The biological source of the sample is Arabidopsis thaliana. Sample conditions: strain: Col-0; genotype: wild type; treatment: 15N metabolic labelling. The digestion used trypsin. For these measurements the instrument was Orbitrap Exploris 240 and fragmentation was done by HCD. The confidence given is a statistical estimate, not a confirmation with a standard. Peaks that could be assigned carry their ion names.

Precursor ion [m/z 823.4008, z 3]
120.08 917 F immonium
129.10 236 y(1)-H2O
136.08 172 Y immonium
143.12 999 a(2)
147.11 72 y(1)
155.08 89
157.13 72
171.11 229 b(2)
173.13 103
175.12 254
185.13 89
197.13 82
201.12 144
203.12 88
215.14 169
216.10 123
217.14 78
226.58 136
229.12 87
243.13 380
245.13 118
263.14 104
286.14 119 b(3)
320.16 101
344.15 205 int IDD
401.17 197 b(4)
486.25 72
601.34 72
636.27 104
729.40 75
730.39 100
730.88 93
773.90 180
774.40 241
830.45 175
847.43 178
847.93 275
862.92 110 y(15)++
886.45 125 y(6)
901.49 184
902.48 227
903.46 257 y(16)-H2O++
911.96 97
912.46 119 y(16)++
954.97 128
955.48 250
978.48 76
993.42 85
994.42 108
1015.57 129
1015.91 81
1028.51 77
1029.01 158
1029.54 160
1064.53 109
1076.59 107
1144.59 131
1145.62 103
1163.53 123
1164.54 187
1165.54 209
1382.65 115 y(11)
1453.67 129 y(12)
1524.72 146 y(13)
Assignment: GIDDIMVSLAAND[Dehydrated]GIDWFDYKK (confidence 20%) / GIDDIMVSLAANDGID[Dehydrated]WFDYKK (confidence 20%)
The fragments leave the site open.